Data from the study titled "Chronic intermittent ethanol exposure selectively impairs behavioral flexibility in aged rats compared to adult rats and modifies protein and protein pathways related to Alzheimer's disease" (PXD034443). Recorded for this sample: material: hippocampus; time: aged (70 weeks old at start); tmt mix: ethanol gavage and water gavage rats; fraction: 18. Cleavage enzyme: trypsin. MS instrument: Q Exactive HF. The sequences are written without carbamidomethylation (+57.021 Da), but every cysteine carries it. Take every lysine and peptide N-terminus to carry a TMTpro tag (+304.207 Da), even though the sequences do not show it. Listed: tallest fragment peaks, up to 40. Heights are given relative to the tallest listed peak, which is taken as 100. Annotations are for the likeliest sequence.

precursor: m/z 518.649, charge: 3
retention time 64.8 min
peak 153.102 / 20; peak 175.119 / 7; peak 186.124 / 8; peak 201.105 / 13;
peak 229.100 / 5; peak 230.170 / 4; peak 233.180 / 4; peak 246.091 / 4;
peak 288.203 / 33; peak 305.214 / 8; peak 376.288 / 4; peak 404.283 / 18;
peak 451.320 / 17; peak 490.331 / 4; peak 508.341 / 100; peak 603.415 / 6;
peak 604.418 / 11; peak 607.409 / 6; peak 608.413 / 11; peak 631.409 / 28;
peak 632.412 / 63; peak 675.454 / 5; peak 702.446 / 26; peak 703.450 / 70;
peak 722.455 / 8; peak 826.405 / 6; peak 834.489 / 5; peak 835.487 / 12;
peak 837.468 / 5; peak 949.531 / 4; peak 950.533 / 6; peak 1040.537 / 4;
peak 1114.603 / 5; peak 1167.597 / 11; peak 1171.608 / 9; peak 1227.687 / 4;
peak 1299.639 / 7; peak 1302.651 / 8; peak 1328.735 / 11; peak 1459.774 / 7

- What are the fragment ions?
  451.320: y1 +K
508.341: y2 +G
607.409: y3 +V
404.283: b1 +V
631.409: b3 +NL
702.446: b4 +A
376.288: a1
490.331: a2
603.415: a3
305.214: cleaved tag

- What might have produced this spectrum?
    VNLAMNVGK (almost certain, 99%)

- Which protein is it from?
  Pyruvate kinase PKM (Pkm, P11980), residues 490 to 498; it is shared, with other genes numbering 2.

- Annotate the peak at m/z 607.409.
  The ion observed at m/z 607.409 is y3. It represents the last 3 residues (VGK), charge 1+.